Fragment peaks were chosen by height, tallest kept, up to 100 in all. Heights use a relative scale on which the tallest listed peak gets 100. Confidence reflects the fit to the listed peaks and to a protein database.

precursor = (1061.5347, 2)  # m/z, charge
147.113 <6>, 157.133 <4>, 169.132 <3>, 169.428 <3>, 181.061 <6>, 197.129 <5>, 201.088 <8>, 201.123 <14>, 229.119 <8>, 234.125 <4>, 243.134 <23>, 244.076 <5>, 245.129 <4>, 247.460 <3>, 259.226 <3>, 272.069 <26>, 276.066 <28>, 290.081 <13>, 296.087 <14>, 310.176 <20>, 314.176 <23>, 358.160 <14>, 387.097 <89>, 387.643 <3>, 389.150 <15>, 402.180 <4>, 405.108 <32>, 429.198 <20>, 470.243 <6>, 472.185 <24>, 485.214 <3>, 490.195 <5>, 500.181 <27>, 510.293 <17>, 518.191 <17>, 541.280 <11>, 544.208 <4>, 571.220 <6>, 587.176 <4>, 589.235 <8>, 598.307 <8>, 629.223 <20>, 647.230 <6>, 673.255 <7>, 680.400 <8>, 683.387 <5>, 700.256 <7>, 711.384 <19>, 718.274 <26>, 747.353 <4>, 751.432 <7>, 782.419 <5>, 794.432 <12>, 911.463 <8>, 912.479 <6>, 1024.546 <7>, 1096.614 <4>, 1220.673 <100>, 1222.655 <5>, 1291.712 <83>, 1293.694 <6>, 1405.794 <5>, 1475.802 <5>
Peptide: EC[+57.0215]DLEAIAPVLC[+57.0215]AGITVYK (confidence 99%)
Chemical formula: C93H152N22O30S2
Precursor error: +2.9 ppm
Cleavages seen: 14 of 18
Precursor neutral mass: 2121.055 Da
Stretches of unproven order: E1-C2, P9-V10, G14-I15, T16-V17
Peaks accounted for:
147.113 → y1
169.132 → int PV-CO
197.129 → int PV
201.088 → int EA
201.123 → int TV
229.119 → int DL
243.134 → int LE
272.069 → b2-H2O
276.066 → int C[+57.0215]D
290.081 → b2
310.176 → y2
358.160 → int DLE
387.097 → b3-H2O
389.150 → int C[+57.0215]DL
402.180 → int LC[+57.0215]AG
405.108 → b3
429.198 → int DLEA
470.243 → int PVLC[+57.0215]
490.195 → a4
500.181 → b4-H2O
510.293 → y4
518.191 → b4
541.280 → int PVLC[+57.0215]A
629.223 → b5-H2O
647.230 → b5
680.400 → y6
700.256 → b6-H2O
718.274 → b6
751.432 → y7
794.432 → y15-NH3^2
911.463 → y8
1024.546 → y9
1220.673 → y11
1291.712 → y12

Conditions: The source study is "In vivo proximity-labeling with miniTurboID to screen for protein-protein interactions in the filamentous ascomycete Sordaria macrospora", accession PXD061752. The biological source of the sample is Sordaria macrospora. Proximity labeling (BioID) with a smaller miniTurboID biotin ligase was tested in the filamentous fungus Sordaria macrospora, using the STRIPAK interactor SCI1 as bait. Strains expressing SCI1-TurboID, SCI1-miniTurboID (complementing a sci1 deletion) or free TurboID (control) were grown in three biological replicates, and biotinylated proteins were enriched and identified by label-free LC-MS. Experimental condition: material: mycelium, biotin affinity-enriched proteins; medium: Biomalt maize medium. The enzyme used for digestion was trypsin. The mass spectrometer was Q Exactive HF. Charge deconvolution was applied to those fragments whose charge was readable.